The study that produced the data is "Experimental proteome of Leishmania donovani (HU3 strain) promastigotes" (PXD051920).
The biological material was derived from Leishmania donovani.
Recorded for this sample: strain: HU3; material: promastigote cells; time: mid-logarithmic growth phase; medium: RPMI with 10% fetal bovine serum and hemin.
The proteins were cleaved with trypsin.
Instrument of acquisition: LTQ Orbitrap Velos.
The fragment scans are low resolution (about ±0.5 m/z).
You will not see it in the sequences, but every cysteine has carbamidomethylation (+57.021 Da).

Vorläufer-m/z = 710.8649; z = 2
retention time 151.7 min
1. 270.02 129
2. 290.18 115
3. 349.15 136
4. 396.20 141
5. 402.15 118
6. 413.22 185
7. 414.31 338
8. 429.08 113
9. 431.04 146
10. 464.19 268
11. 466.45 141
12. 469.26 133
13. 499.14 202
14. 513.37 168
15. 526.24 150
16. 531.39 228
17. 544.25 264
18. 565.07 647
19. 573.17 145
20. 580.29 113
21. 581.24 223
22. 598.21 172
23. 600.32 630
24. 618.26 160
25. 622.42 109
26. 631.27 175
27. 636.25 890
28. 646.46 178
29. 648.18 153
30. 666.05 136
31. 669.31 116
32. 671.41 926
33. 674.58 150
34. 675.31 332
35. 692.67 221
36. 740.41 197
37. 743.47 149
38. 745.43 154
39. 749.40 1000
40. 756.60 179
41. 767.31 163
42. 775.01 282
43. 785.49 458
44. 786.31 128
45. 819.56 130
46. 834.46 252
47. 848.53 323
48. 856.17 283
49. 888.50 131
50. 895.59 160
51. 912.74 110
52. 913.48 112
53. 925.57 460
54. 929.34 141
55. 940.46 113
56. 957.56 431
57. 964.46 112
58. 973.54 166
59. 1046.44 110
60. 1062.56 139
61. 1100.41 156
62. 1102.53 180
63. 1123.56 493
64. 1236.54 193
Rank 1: ALIDCVLATDMAK
Assignment confidence: 99%
PTMs: only the fixed ones; Molecular formula: C60H105N15O20S2; Calculated monoisotopic mass: 1419.7102 Da; Mass error: +3.6 ppm; Bonds covered: 10 of 12; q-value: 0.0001; Observed mass: 1419.715 Da; Residues whose order the peaks leave open: M11-K13
Fragment annotation: [(349.15, "y3"), (413.22, "b4"), (464.19, "y4"), (565.07, "y5"), (573.17, "b5"), (618.26, "y6-H2O"), (636.25, "y6"), (675.31, "y12++"), (749.40, "y7"), (767.31, "b7-H2O"), (785.49, "b7"), (786.31, "b7 isotope"), (848.53, "y8"), (957.56, "b9"), (1123.56, "y10"), (1236.54, "y11")]